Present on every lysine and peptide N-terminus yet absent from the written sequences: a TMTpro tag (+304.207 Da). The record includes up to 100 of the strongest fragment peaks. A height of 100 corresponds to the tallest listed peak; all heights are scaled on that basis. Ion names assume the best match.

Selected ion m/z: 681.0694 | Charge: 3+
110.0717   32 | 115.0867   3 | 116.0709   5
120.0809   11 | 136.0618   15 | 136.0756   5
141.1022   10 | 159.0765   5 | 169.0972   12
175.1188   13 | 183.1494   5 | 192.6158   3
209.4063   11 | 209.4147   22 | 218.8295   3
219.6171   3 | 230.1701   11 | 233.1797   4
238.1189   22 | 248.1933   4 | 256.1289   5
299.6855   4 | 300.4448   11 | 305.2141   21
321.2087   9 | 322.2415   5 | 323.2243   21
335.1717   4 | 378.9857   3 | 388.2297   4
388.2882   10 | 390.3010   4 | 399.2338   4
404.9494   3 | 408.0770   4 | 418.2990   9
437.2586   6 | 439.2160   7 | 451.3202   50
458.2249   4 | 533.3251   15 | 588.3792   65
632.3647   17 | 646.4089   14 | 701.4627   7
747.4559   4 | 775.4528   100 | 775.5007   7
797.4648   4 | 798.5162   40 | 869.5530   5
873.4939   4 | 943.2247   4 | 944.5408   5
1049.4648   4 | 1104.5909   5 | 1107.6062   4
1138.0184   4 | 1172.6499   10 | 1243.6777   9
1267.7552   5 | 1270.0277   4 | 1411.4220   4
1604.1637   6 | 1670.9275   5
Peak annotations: 451.3202 -> y1 +K; 588.3792 -> y2 +H; 701.4627 -> y3 +L; 798.5162 -> y4 +P; 869.5530 -> y5 +A; 418.2990 -> b1 +L; 533.3251 -> b2 +D; 646.4089 -> b3 +L; 775.4528 -> b4 +E; 1172.6499 -> b9; 1243.6777 -> b10 +A; 390.3010 -> a1; 747.4559 -> a4; 141.1022 -> internal-PA-CO; 159.0765 -> internal-AS; 169.0972 -> internal-PA; 238.1189 -> internal-PAS-H2O; 256.1289 -> internal-PAS; 110.0717 -> imm(H); 305.2141 -> whole tag
Ranked matches:
1) LDLEPASAAAPLHK, near certain
PTMs: only the fixed ones
Calculated monoisotopic mass: 2040.1865 Da
Error: -0.0 ppm
Explained intensity: 59%
Cleavages seen: 9 of 13
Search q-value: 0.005
Source protein: Tensin-1 (TNS1, Q9HBL0)
Organism: Homo sapiens
Cleavage: one end was not made by the enzyme

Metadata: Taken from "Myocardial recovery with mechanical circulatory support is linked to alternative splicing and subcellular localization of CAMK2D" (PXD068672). Organism of origin: Homo sapiens. The study looks for molecular signatures of myocardial recovery after left ventricular assist device (LVAD) support in heart failure. Paired pre- and post-LVAD left ventricular samples from responders and non-responders, plus non-failing control hearts, were profiled by TMTpro quantitative proteomics and phosphoproteomics. Sample conditions: material: left ventricular myocardium. The proteins had been digested by trypsin. The measurements were made on Q Exactive HF-X. Multiply charged fragments may be listed at their singly charged m/z, since the data were charge-deconvoluted.